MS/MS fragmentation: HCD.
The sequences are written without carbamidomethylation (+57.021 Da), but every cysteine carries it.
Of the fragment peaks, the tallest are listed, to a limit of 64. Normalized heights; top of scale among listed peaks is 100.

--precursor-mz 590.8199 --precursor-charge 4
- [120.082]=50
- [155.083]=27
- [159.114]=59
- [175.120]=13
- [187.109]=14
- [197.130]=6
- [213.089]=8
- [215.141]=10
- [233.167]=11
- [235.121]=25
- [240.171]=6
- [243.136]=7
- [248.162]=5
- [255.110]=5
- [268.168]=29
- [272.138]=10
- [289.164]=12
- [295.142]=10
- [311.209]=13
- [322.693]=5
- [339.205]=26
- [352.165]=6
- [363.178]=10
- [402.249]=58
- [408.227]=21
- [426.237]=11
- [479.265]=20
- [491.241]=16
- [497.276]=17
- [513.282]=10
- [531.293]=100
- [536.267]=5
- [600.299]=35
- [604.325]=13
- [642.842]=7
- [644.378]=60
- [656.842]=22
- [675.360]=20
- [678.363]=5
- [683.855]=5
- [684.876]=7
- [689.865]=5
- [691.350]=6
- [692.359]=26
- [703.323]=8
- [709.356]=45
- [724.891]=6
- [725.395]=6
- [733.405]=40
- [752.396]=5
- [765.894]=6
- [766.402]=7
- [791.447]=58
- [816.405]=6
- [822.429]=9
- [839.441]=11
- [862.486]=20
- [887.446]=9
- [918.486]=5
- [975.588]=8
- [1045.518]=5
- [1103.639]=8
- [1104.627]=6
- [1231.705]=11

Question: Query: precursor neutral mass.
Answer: 2359.250 Da, found by subtracting 1.00728 from the m/z and multiplying the difference by 4.

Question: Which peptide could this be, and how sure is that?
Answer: SVPGLASAPDPHQQLAFLEINR, 0.99

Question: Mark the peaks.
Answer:
| m/z | ion |
|---|---|
| 120.082 | imm(F) |
| 155.083 | internal PG |
| 159.114 | a2 |
| 175.120 | y1 |
| 187.109 | b2 |
| 197.130 | internal VP |
| 213.089 | internal PD |
| 215.141 | internal LE-CO |
| 235.121 | internal PH |
| 243.136 | internal LE |
| 268.168 | internal PGL |
| 272.138 | y2-NH3 |
| 289.164 | y2 |
| 322.693 | y5(2+) |
| 339.205 | internal PGLA |
| 363.178 | internal PHQ |
| 402.249 | y3 |
| 426.237 | internal PGLAS |
| 491.241 | internal PHQQ |
| 497.276 | internal PGLASA |
| 513.282 | y4-H2O |
| 531.293 | y4 |
| 604.325 | internal PHQQL |
| 644.378 | y5 |
| 675.360 | internal PHQQLA |
| 684.876 | y11(2+) |
| 703.323 | internal PDPHQQ |
| 724.891 | y12-NH3(2+) |
| 725.395 | y20(3+) |
| 733.405 | y12(2+) |
| 791.447 | y6 |
| 839.441 | y14(2+) |
| 862.486 | y7 |
| 918.486 | y16(2+) |
| 1103.639 | y9 |